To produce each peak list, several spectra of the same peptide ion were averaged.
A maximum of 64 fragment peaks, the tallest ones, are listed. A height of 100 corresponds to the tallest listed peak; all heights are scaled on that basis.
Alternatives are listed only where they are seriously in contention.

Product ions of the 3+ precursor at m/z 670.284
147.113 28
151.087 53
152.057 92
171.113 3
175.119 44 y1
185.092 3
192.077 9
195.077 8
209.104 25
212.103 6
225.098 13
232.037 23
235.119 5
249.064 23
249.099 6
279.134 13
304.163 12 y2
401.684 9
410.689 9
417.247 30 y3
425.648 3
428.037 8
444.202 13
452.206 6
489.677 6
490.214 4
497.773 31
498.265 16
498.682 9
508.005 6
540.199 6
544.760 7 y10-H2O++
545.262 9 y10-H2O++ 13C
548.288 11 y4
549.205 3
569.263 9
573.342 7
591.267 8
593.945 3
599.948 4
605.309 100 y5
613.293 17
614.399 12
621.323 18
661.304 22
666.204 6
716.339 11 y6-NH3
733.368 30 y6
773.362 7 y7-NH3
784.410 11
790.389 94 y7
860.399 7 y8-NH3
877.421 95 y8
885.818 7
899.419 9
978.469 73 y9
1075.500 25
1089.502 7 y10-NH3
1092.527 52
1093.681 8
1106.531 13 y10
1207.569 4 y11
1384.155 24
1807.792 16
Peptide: MS[+79.9663]HQHTTQTSGQGMLER
Certainty: more likely than not
Alternatives: MSHQHT[+79.9663]TQTSGQGMLER (less likely)
The peaks do not settle the modification site.
From protein: Adenine permease AdeP (adeP, P31466); Taxon: Escherichia coli

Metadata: The sample was taken from Escherichia coli. The fragments were produced by HCD.